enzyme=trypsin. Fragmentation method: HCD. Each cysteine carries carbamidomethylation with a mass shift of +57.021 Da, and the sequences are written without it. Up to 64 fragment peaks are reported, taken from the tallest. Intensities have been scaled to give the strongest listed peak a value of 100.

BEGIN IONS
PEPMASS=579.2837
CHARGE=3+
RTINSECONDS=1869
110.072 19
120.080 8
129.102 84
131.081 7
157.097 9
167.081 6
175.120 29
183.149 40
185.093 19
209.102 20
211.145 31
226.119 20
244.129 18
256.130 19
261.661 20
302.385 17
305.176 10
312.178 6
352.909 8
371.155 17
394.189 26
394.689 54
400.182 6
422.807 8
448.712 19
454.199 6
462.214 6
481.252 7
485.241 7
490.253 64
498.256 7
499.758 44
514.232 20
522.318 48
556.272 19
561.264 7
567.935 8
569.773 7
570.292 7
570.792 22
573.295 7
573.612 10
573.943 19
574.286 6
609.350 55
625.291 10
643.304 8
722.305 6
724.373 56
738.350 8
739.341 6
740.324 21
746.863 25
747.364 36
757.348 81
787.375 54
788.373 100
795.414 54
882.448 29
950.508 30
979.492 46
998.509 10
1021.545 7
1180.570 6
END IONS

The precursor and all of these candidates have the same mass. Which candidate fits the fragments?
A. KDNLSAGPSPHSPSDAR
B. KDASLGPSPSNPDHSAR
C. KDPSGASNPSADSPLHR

Best fit: C
b and y ions that find a matching peak: 3 for A, 3 for B and 18 for C.

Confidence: high
Explained peaks:
175.120 y1
312.178 y2
522.318 y4
261.661 y4^2
609.350 y5
305.176 y5^2
724.373 y6
795.414 y7
882.448 y8
979.492 y9
490.253 y9^2
1180.570 y11
746.863 y15^2
244.129 b2
485.241 b5
556.272 b6
643.304 b7
757.348 b8
481.252 y9-H2O^2
738.350 y15-NH3^2
226.119 b2-H2O
625.291 b7-H2O
739.341 b8-H2O
740.324 b8-NH3
462.214 b10-H2O^2
573.612 precursor-NH3^3
157.097 int PS-CO
167.081 int PS-H2O
183.149 int PL-CO
185.093 int PS
211.145 int PL
256.130 int PSA
371.155 int PSAD
400.182 int PSGAS
110.072 immonium H
573.943 precursor-NH3^3 iso1
747.364 y15^2 iso1